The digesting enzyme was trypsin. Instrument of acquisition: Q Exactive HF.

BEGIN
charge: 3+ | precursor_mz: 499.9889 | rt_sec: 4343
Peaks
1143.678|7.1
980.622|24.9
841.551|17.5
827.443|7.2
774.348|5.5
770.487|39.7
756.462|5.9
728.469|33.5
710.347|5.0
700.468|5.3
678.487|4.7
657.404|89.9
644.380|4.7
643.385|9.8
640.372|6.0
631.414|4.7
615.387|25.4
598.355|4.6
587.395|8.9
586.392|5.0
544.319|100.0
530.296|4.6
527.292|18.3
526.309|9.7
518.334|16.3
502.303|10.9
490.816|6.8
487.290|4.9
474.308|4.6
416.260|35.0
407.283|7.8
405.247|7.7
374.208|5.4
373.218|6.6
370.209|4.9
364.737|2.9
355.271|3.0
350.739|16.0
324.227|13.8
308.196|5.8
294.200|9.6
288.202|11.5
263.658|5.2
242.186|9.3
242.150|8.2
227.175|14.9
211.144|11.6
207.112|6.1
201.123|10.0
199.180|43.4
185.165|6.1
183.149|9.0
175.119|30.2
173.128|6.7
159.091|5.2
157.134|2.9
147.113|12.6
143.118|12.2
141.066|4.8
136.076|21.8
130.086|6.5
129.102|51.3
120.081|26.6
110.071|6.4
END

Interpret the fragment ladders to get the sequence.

The precursor m/z of 499.9889 at charge 3+ translates to a neutral mass of 1496.945 Da.

y ladder (C-terminus first), start = water + proton (19.018):
y1 175.119: +156.101 = R
y2 288.202: +113.083 = L/I
y3 416.260: +128.058 = Q
y4 544.319: +128.059 = Q
y5 657.404: +113.085 = L/I
y6 770.487: +113.083 = L/I
y8 980.622: +210.135 = a gap (could be L/I + P, in either order)
y9 1143.678: +163.056 = Y
From: last y ion; to: whole peptide (MH+); difference: 354.27 = residues left unassigned

From the N-terminus, the b series, with one proton (1.007) as its origin:
b2 227.175: +226.168 = a mass that would fit L/I + L/I
b3 355.271: +128.096 = K
b4 518.334: +163.063 = Y
b5 615.387: +97.053 = P
b6 728.469: +113.082 = L/I
b7 841.551: +113.082 = L/I

Putting the steps together: (226.168 Da)KYPLLLQQLR. This is not a full sequence. Each L may be isoleucine.

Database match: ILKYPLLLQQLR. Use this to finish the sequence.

IL accounts for the 226.168 gap (calc. 226.168).
The peptide's calculated mass is 1496.944 Da.

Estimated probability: 99%
Peak annotations: y1 at 175.119, y2 at 288.202, y3 at 416.260, y4 at 544.319, y5 at 657.404, y6 at 770.487, y8 at 980.622, y8++ at 490.816, y9 at 1143.678, b2 at 227.175, b3 at 355.271, b4 at 518.334, b5 at 615.387, b5++ at 308.196, b6 at 728.469, b6++ at 364.737, b7 at 841.551, y4-H2O at 526.309, y4-NH3 at 527.292, y5-NH3 at 640.372, b5-NH3 at 598.355, a2 at 199.180, a5 at 587.395, int PL-CO at 183.149, int PL at 211.144, int LQ at 242.150, int LK at 242.186, int PLL at 324.227, int LQQ at 370.209, int YPL at 374.208, int LKY at 405.247, int YPLL at 487.290, int LKYP at 502.303, imm. Y at 136.076